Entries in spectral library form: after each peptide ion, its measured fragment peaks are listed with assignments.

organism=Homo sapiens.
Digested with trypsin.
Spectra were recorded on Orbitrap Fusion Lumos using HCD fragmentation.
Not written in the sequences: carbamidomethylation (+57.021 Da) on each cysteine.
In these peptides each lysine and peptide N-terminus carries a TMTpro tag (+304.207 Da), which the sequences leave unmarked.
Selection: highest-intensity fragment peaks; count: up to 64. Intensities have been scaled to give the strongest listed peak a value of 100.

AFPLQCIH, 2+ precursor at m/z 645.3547
110.07 -> 36 imm(H)
120.08 -> 4 imm(F)
156.08 -> 93 y1
178.40 -> 21
178.41 -> 26
183.15 -> 3
198.09 -> 4
230.17 -> 5
246.13 -> 4
251.15 -> 5 y2-H2O
269.16 -> 15 y2
289.10 -> 4 internal QC
298.12 -> 6
305.21 -> 7 intact tag
310.69 -> 7
339.20 -> 13 internal PLQ
348.26 -> 5 a1
367.23 -> 3
376.25 -> 29 b1
408.22 -> 4
412.16 -> 3
418.30 -> 8
419.30 -> 10
429.19 -> 11 y3
451.32 -> 10
452.28 -> 5
465.77 -> 7
486.27 -> 3 internal FPLQ
495.33 -> 7 a2
499.23 -> 6 internal PLQC
511.28 -> 4
523.32 -> 100 b2
531.38 -> 7
532.34 -> 3
532.39 -> 23
539.24 -> 3 y4-H2O
540.22 -> 5 y4-NH3
548.37 -> 3
557.25 -> 3 y4
599.35 -> 8
611.35 -> 6
612.32 -> 3 internal PLQCI
617.47 -> 3
620.37 -> 4 b3
642.39 -> 3
670.39 -> 12
705.46 -> 9 a4
733.46 -> 44 b4
750.48 -> 3
767.39 -> 14 y6
805.43 -> 3
833.52 -> 6 a5
861.51 -> 38 b5
886.55 -> 2
914.45 -> 4 y7
930.54 -> 18
965.46 -> 3
993.55 -> 11 a6
1021.54 -> 22 b6
1043.62 -> 4
1128.56 -> 5
1129.56 -> 5
1133.58 -> 3
1134.63 -> 3 b7
How sure: 99%